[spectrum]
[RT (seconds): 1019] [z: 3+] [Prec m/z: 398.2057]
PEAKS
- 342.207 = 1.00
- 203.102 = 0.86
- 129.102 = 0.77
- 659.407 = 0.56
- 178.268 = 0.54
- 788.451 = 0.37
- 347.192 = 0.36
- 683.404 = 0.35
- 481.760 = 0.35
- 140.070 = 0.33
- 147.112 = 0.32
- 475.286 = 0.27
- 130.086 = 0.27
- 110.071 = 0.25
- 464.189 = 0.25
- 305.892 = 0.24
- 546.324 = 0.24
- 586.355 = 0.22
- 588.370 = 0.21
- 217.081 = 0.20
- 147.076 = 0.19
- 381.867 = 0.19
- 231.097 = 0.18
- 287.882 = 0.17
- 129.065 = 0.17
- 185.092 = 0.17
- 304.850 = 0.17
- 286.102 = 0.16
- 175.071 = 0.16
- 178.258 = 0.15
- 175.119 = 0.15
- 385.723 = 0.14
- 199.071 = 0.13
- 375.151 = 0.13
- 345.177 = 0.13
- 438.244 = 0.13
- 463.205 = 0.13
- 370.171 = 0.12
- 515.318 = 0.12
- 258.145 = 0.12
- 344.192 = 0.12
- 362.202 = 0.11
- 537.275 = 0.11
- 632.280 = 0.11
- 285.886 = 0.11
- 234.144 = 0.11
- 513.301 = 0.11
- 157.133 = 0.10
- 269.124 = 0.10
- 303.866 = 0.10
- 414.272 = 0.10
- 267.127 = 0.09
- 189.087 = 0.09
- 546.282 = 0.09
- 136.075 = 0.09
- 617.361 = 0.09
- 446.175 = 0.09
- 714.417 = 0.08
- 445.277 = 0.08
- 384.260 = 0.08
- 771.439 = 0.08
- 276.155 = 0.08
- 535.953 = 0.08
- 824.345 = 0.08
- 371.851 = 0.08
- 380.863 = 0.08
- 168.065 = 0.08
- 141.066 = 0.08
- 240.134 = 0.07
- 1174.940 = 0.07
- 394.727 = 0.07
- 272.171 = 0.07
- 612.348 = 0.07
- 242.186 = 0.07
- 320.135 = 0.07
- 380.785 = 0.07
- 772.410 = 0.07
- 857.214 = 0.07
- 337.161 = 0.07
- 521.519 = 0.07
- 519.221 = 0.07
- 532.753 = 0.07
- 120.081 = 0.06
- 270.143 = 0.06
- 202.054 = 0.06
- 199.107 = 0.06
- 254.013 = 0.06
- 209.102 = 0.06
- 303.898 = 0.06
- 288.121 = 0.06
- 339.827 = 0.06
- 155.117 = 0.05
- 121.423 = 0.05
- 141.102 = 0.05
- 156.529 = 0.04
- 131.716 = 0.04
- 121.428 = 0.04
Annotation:
m/z 147.11: y1 +K
m/z 276.16: y2 +E
m/z 347.19: y3 +A
m/z 475.29: y4 +K
m/z 588.37: y5 +L
m/z 659.41: y6 +A
m/z 788.45: y7 +E
m/z 394.73: y7++
m/z 438.24: y8++ +S
m/z 481.76: y9++ +S
m/z 546.28: y10++ +E
m/z 231.10: b2 +TE
m/z 129.10: y1-H2O
m/z 130.09: y1-NH3
m/z 258.15: y2-H2O
m/z 385.72: y7-H2O++
m/z 537.28: y10-H2O++
m/z 203.10: a2
m/z 375.15: int. SSEA
m/z 384.26: int. ALKA
Call: TESSEALKAEK
Reliability: very high
Modified residues: none
Molecular formula: C49H85N13O21
Calculated monoisotopic mass: 1191.5983 Da
Share of listed intensity explained: 36%
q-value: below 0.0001
From protein: Microtubule associated protein 1A (MAP1A, A0A096NSP2)
Precursor neutral mass: 1191.595 Da
Residues whose order the peaks leave open: none

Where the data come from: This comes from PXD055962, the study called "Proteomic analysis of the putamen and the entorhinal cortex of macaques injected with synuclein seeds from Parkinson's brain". Sample conditions: organism: Papio (baboon). Proteolytic enzyme: trypsin. Measured on Orbitrap Fusion Lumos (HCD).